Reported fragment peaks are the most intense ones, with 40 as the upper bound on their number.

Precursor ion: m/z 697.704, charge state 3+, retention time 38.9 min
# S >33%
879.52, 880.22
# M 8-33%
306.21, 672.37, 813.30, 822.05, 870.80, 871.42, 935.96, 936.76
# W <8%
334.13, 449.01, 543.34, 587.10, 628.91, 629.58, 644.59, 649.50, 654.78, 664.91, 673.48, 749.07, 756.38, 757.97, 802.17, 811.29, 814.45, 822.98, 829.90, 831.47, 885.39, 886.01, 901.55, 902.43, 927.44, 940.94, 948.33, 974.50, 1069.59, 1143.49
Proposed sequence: (+57.02)-YIDQEELNKTKPIWTR
Chance of being right: 85%
Competing matches: none
Modifications: carbamidomethylation on the N-terminus
Share of listed intensity explained: 55%
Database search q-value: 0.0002
Interpreted peaks: a2 306.21, b2 334.13, b3 449.01, y10 2+ 628.91, y5 672.37, y5 isotope 673.48, y12 2+ 757.97, y13-H2O 2+ or y13-NH3 2+ 813.30, y13 2+ 822.05, y14-H2O 2+ or y14-NH3 2+ 870.80, y14 2+ 879.52, y7 901.55, y15 2+ 935.96, b7 948.33

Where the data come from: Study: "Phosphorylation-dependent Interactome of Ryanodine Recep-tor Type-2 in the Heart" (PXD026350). The origin of the sample is Mus musculus. Recorded for this sample: material: heart ventricle lysate. Peptides were generated by digestion with trypsin. Acquired on LTQ Orbitrap Discovery with CID. The fragment scans are low resolution (about ±0.5 m/z).